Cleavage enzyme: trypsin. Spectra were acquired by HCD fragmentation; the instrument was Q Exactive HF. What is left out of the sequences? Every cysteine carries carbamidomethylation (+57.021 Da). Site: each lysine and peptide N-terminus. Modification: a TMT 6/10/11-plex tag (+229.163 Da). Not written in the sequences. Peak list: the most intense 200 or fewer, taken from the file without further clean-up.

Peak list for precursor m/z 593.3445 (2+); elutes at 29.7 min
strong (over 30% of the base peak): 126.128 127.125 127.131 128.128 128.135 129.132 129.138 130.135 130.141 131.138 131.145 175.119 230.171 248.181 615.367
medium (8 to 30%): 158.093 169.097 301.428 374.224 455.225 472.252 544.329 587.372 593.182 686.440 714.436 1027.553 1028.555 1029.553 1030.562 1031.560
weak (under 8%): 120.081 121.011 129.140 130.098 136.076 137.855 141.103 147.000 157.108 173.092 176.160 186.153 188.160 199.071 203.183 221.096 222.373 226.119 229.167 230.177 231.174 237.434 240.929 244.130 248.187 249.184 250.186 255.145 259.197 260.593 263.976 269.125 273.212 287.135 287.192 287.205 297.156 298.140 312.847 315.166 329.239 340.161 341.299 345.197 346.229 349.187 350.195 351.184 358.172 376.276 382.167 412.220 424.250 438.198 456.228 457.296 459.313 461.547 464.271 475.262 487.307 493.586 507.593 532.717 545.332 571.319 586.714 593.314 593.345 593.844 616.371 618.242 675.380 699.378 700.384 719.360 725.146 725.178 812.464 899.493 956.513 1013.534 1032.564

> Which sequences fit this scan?
1. GSLGAVPAER (prob. 0.99)

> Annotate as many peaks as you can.
129.138 = tag reporter; 128.135 = tag reporter; 175.119 = y1; 126.128 = tag reporter; 128.128 = tag reporter; 615.367 = b5; 127.125 = tag reporter; 130.141 = tag reporter; 130.135 = tag reporter; 127.131 = tag reporter; 131.138 = tag reporter; 131.145 = tag reporter; 129.132 = tag reporter; 230.171 = intact tag; 714.436 = b6; 544.329 = b4; 587.372 = a5; 472.252 = y4; 455.225 = y4-NH3; 158.093 = y1-NH3; 374.224 = b2; 686.440 = a6; 699.378 = y7; 287.192 = b1; 298.140 = internal PAE; 350.195 = y7^2+; 616.371 = b5 M+1; 346.229 = a2; 459.313 = a3; 287.135 = y2-NH3; 593.345 = p^2+; 358.172 = y3-NH3; 593.844 = p^2+ M+1; 259.197 = a1; 812.464 = y8; 487.307 = b3; 700.384 = y7 M+1; 899.493 = y9; 545.332 = b4 M+1; 456.228 = y4-NH3 M+1; 231.174 = intact tag M+1; 571.319 = y5; 157.108 = y1-H2O; 129.140 = tag reporter

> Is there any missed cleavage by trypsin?
None.